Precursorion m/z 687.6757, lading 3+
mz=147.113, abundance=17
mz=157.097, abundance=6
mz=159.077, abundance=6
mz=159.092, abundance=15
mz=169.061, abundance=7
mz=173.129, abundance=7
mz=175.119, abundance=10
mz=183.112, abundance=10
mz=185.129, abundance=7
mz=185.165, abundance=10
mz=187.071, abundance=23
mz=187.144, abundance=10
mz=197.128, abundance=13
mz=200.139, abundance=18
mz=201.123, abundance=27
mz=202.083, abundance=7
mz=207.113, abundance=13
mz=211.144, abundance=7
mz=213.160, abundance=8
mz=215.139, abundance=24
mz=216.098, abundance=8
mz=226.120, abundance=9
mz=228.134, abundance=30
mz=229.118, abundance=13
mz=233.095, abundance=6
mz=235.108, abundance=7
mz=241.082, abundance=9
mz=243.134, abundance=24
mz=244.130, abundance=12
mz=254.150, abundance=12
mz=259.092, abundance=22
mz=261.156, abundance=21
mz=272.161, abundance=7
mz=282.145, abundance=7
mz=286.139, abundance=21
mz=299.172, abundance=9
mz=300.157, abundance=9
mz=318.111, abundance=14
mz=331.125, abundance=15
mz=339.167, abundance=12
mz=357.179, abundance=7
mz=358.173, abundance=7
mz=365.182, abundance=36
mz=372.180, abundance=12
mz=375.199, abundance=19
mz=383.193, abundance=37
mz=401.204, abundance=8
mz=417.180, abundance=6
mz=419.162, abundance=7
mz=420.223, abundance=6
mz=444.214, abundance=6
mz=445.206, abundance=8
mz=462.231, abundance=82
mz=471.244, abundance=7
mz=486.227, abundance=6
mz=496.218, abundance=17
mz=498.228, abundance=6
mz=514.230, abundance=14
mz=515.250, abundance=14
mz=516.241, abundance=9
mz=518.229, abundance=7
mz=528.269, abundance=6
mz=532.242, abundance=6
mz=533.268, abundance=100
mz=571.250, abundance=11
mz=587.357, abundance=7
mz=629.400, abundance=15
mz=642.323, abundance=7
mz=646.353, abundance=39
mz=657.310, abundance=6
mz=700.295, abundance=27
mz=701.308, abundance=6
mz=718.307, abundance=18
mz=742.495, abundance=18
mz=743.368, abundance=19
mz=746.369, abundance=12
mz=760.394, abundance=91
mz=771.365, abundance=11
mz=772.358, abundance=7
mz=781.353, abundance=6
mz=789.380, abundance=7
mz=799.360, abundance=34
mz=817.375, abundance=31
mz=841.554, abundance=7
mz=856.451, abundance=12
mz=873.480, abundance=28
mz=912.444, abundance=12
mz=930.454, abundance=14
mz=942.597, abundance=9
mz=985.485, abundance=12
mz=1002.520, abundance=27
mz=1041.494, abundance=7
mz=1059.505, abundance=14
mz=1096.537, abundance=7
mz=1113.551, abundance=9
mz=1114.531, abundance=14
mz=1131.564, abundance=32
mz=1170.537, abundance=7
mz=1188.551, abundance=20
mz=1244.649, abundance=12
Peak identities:
147.11  y1 +K
261.16  y2 +N
375.20  y3 +N
462.23  y4 +S
533.27  y5 +A
646.35  y6 +L
760.39  y7 +N
873.48  y8 +I
1002.52  y9 +E
1131.56  y10 +E
1244.65  y11 +I
187.07  b2 +EG
300.16  b3 +L
401.20  b4 +T
532.24  b5 +M
718.31  b7 +GE
817.38  b8 +V
930.45  b9 +I
1059.51  b10 +E
1188.55  b11 +E
244.13  y2-NH3
358.17  y3-NH3
445.21  y4-NH3
516.24  y5-NH3
743.37  y7-NH3
856.45  y8-NH3
985.49  y9-NH3
1113.55  y10-H2O
1114.53  y10-NH3
169.06  b2-H2O
282.15  b3-H2O
383.19  b4-H2O
514.23  b5-H2O
571.25  b6-H2O
700.30  b7-H2O
799.36  b8-H2O
912.44  b9-H2O
1041.49  b10-H2O
1170.54  b11-H2O
159.08  a2
272.16  a3
789.38  a8
185.13  LA internal
185.17  VI-CO internal
187.14  LT-CO internal
197.13  LT-H2O internal
200.14  IN-CO internal
201.12  EV-CO internal
202.08  SN internal
213.16  VI internal
215.14  LT internal
228.13  IN internal
229.12  EV internal
233.10  TM internal
241.08  EE-H2O internal
243.13  IE internal
259.09  EE internal
286.14  GEV internal
299.17  NLA internal
318.11  MGE internal
339.17  EIN-H2O internal
357.18  EIN internal
372.18  IEE internal
417.18  MGEV internal
419.16  TMGE internal
471.24  EVIE internal
Shortlist:
1. EGLTMGEVIEEINLASNNK 99%
Elemental formula: C86H145N23O33S
Calculated mass: 2060.0096 Da
Precursor error: -2.1 ppm
Bonds covered: 16 of 18
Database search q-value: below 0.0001
Measured neutral mass: 2060.005 Da

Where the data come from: The sample under study is from Maribacter sp. MAR_2009_72. The sample: strain: MAR_2009_72 (DSM 29384); material: cells; medium: HaHa_100V with 0.3 g/L casamino acids; treatment: galactose; dose: 2 g/L; time: harvest at OD600 0.25. Enzyme: trypsin. Instrument: Q Exactive HF; fragmentation: HCD.